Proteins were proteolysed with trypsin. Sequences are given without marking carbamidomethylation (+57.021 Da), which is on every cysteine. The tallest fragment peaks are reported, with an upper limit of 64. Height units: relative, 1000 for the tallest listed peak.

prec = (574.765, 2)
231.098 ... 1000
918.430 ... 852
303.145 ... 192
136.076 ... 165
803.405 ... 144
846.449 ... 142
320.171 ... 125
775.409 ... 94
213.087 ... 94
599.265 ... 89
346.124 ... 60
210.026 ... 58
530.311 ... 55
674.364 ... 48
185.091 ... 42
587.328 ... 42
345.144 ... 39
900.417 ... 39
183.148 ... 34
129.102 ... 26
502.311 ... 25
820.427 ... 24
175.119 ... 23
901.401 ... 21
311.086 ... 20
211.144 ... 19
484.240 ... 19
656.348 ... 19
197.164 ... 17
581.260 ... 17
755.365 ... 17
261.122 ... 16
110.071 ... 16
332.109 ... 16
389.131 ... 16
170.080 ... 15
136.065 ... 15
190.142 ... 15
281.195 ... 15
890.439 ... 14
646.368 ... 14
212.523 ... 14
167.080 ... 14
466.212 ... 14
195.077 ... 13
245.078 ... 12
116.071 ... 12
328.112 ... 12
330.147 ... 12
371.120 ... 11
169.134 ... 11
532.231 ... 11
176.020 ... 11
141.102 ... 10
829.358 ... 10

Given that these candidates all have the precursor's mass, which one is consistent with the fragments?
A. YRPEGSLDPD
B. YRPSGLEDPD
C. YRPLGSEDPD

C

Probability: 0.99
Labelled peaks:
y2	231.10
y3	346.12
y8	829.36
b2	320.17
b4	530.31
b5	587.33
b6	674.36
b7	803.41
b8	918.43
y2-H2O	213.09
y3-H2O	328.11
b2-NH3	303.15
b6-H2O	656.35
b8-H2O	900.42
b8-NH3	901.40
a4	502.31
a6	646.37
a7	775.41
a8	890.44
int(PL-CO)	183.15
int(PL)	211.14
int(ED)	245.08
int(SED)	332.11
int(GSED)	389.13
int(PLGSE)	484.24
int(PLGSED)	599.27
imm Y	136.08